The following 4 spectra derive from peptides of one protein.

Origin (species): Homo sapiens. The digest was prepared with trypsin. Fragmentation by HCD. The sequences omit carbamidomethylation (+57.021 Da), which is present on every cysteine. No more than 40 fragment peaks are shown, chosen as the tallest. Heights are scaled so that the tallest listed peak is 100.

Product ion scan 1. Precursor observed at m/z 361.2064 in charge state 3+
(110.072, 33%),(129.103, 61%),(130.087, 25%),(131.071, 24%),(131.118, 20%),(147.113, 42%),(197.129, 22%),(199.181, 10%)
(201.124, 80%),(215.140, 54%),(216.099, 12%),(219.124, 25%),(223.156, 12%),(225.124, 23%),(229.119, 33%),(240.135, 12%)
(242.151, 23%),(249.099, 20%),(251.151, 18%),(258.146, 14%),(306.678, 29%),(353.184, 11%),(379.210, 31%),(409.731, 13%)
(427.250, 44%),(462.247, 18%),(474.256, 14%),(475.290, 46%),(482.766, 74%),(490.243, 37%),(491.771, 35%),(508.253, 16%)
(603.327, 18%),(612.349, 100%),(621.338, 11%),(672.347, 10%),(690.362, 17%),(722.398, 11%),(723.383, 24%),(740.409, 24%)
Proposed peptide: VELQHISQK
Reliability: 99%
Alternatives: none found
Fragment matches: 147.113 = y(1), 475.290 = y(4), 612.349 = y(5), 306.678 = y(5)++, 740.409 = y(6), 427.250 = y(7)++, 491.771 = y(8)++, 229.119 = b(2), 129.103 = y(1)-H2O, 130.087 = y(1)-NH3, 258.146 = y(2)-NH3, 722.398 = y(6)-H2O, 723.383 = y(6)-NH3, 482.766 = y(8)-H2O++, 201.124 = a(2), 216.099 = int. SQ, 223.156 = int. HI-CO, 242.151 = int. LQ, 251.151 = int. HI, 379.210 = int. LQH, 508.253 = int. ELQH, 110.072 = immonium H

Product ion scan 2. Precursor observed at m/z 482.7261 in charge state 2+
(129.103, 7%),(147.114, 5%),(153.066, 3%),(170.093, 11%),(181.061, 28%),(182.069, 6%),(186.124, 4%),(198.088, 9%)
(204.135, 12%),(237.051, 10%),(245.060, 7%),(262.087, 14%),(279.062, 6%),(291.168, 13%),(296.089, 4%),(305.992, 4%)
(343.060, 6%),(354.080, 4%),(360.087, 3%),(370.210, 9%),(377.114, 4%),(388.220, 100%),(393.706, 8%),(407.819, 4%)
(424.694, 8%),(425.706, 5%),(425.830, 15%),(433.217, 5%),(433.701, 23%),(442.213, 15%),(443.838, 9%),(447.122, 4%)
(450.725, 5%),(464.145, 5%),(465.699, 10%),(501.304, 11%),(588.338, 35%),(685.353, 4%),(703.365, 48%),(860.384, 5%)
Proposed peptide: NM[+15.9949]DSLPSGK
Reliability: 99%
Alternatives: none found
Fragment matches: 147.114 = y(1), 204.135 = y(2), 291.168 = y(3), 388.220 = y(4), 501.304 = y(5), 588.338 = y(6), 703.365 = y(7), 425.706 = y(8)++, 262.087 = b(2), 377.114 = b(3), 464.145 = b(4), 129.103 = y(1)-H2O, 186.124 = y(2)-H2O, 370.210 = y(4)-H2O, 685.353 = y(7)-H2O, 393.706 = y(8)-CH4SO++, 198.088 = b(2)-CH4SO, 245.060 = b(2)-NH3, 360.087 = b(3)-NH3, 447.122 = b(4)-NH3, 450.725 = precursor-CH4SO++

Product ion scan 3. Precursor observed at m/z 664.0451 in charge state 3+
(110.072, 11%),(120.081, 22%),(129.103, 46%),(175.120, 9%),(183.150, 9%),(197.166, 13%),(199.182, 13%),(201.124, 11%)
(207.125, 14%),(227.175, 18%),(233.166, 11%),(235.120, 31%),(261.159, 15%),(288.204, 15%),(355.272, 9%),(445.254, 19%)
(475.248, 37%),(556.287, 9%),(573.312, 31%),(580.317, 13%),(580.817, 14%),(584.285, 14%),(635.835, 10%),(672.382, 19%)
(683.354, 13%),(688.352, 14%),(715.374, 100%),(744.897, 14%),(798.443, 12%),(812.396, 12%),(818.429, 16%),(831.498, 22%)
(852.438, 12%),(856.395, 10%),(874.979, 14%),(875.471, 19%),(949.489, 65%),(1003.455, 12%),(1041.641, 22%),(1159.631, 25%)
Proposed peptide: KLLFISEPIPHPSNELR
Reliability: 99%
Alternatives: none found
Fragment matches: 175.120 = y(1), 288.204 = y(2), 715.374 = y(6), 852.438 = y(7), 949.489 = y(8), 475.248 = y(8)++, 1159.631 = y(10), 580.317 = y(10)++, 688.352 = y(12)++, 744.897 = y(13)++, 818.429 = y(14)++, 874.979 = y(15)++, 355.272 = b(3), 831.498 = b(7), 1041.641 = b(9), 635.835 = y(11)-H2O++, 199.182 = int. LL-CO, 201.124 = int. IS, 207.125 = int. PH-CO, 227.175 = int. LL, 233.166 = int. LF-CO, 235.120 = int. PH, 261.159 = int. LF, 445.254 = int. PIPH, 110.072 = immonium H, 120.081 = immonium F, 580.817 = y(10)++ isotope

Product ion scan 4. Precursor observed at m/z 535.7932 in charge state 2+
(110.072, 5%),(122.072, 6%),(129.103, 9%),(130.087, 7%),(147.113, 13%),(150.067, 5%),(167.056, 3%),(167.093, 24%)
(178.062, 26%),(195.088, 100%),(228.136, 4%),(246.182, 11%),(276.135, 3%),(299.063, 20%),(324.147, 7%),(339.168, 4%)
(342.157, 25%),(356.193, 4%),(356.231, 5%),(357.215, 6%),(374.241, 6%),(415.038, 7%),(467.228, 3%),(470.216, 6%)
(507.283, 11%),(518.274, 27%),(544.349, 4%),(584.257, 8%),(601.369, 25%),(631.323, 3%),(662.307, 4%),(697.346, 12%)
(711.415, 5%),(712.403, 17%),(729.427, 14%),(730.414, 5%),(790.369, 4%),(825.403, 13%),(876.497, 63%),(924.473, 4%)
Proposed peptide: GHFQGGIQVK
Reliability: 99%
Alternatives: none found
Fragment matches: 147.113 = y(1), 246.182 = y(2), 374.241 = y(3), 544.349 = y(5), 601.369 = y(6), 729.427 = y(7), 876.497 = y(8), 507.283 = y(9)++, 195.088 = b(2), 342.157 = b(3), 470.216 = b(4), 584.257 = b(6), 697.346 = b(7), 825.403 = b(8), 924.473 = b(9), 129.103 = y(1)-H2O, 130.087 = y(1)-NH3, 356.231 = y(3)-H2O, 357.215 = y(3)-NH3, 712.403 = y(7)-NH3, 324.147 = b(3)-H2O, 167.093 = a(2), 228.136 = int. QV, 276.135 = int. FQ, 356.193 = int. QGGI, 110.072 = immonium H

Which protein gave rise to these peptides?
Protein DBF4 homolog A (DBF4, Q9UBU7).

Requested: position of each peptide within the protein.
GHFQGGIQVK (12-21), VELQHISQK (375-383), KLLFISEPIPHPSNELR (408-424), NMDSLPSGK (565-573).

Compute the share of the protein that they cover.
They cover 7% of the protein, 45 of its 674 residues.